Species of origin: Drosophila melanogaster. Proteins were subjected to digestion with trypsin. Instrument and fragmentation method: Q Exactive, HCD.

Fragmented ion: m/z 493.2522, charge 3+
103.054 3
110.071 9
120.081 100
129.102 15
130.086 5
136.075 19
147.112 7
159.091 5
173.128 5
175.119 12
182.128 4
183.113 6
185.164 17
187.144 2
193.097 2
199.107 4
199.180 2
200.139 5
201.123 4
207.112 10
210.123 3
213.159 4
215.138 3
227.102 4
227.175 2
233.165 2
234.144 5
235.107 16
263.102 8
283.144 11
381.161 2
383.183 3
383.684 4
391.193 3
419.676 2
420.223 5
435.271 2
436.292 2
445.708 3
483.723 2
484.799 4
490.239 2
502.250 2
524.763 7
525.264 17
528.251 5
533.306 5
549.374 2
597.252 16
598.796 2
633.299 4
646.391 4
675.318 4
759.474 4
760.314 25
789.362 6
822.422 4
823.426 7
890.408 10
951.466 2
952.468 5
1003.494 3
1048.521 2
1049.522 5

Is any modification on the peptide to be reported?
No, none to report.

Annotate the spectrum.
y1 +R 175.119; y3 +TD 391.193; y4 +H 528.251; y5 +F 675.318; y6 +N 789.362; y7 +T 890.408; y7(2+) 445.708; y8 +L 1003.494; y8(2+) 502.250; y10(2+) +DF 633.299; b2 +LV 213.159; a2 185.164; Imm-H 110.071; Imm-F 120.081

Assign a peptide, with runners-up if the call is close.
LVDFLTNFHTDR
Match confidence: 99%

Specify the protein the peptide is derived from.
Protein Mo25 (Mo25, P91891), residues 302 to 313.